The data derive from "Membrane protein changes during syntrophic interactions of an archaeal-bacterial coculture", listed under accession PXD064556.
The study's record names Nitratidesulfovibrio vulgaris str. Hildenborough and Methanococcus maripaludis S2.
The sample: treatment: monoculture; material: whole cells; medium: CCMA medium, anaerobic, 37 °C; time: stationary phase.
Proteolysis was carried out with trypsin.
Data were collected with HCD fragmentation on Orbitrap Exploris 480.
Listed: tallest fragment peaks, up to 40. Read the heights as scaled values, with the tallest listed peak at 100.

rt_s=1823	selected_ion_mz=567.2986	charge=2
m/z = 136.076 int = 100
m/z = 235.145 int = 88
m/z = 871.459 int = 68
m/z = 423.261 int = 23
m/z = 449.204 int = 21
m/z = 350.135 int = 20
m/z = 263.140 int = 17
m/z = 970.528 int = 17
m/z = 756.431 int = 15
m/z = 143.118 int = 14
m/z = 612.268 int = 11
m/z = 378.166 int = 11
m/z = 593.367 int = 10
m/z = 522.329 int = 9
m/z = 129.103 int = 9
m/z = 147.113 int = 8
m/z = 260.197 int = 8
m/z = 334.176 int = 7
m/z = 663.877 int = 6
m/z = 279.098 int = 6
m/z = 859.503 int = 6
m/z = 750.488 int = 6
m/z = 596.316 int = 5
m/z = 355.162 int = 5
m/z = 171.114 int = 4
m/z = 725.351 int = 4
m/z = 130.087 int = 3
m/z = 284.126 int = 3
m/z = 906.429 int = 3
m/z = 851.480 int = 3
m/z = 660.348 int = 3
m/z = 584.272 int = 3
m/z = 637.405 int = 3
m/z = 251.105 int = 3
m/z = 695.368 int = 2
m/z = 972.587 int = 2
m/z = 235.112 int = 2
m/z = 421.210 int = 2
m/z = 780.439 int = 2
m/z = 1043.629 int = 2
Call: YVDYAVYLK (confident)
Calculated mass: 1132.5805 Da
Precursor mass error: +1.9 ppm
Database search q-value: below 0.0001
Taxon: Methanococcus maripaludis
Order not fixed by the main ion series: none
Assignments: {"129.103": "y1-H2O", "130.087": "y1-NH3", "136.076": "immonium Y", "143.118": "int AV-CO", "147.113": "y1", "171.114": "int AV", "235.145": "a2", "251.105": "int DY-CO", "260.197": "y2", "263.140": "b2", "279.098": "int DY", "334.176": "int YAV", "350.135": "int DYA", "378.166": "b3", "423.261": "y3", "449.204": "int VDYA", "522.329": "y4", "584.272": "a5", "593.367": "y5", "612.268": "b5", "756.431": "y6", "871.459": "y7", "970.528": "y8"}
Likely also present: KLNAPLIVAAITGGHPK (3+), giving y6 596.316, b6 637.405, b7 750.488, y8 780.439, y9 851.480